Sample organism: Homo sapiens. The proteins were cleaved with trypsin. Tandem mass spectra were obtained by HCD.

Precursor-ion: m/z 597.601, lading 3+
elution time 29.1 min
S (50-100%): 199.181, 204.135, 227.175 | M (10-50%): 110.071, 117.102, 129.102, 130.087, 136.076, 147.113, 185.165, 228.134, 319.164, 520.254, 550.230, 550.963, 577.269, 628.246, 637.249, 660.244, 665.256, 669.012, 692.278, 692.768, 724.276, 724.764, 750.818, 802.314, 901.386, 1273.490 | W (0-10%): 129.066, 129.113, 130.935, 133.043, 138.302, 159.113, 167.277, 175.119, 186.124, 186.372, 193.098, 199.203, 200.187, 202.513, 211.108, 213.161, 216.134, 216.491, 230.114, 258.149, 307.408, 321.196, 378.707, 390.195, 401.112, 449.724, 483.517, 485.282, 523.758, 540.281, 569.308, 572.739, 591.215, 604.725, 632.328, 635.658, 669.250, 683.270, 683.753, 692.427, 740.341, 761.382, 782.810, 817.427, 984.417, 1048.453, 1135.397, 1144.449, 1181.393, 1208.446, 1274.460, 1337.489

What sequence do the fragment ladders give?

The uncharged mass of the precursor at m/z 597.601 (3+) is 1789.781 Da.

y-ion ladder, read starting at the C-terminus, from H2O plus a proton (19.018):
y1 147.113: +128.095 = K
y2 204.135: +57.022 = G
y3 319.164: +115.029 = D
y4 390.195: +71.031 = A
y5 550.230: +160.035 = C(+57.02)
y6 665.256: +115.026 = D
y7 802.314: +137.058 = H
y8 901.386: +99.072 = V
y10 1208.446: +307.060 = a gap (could be C(+57.02) + M(+15.99), in either order)
y11 1337.489: +129.043 = E
MH+ - last y ion: 453.30 = unidentified residues

Reading, N- to C-terminus: [453.30 Da]E[307.060 Da]VHDC[Carbamidomethyl]ADGK (unresolved stretches are given as masses).

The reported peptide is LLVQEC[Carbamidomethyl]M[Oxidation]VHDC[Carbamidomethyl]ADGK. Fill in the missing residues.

- LLVQ: calculated 453.295, observed 453.30
- C[Carbamidomethyl]M[Oxidation]: calculated 307.066, observed 307.060
The whole peptide comes to 1789.780 Da, against 1789.781 measured.

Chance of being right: 0.99
Labelled peaks:
110.07  immonium H
129.10  y1-18
130.09  y1-17
133.04  immonium C(cam)
147.11  y1
185.17  int(LV-28)
186.12  y2-18
199.18  a2
204.14  y2
213.16  int(LV)
227.18  b2
228.13  int(VQ)
319.16  y3
390.20  y4
550.23  y5
604.73  y10^2
637.25  y11-64^2
660.24  y11-18^2
665.26  y6
669.25  y11^2
724.28  y12-18^2
724.76  y12-17^2
750.82  y13-64^2
782.81  y13^2
802.31  y7
901.39  y8
984.42  y9-64
1144.45  y10-64
1208.45  y10
1273.49  y11-64
1337.49  y11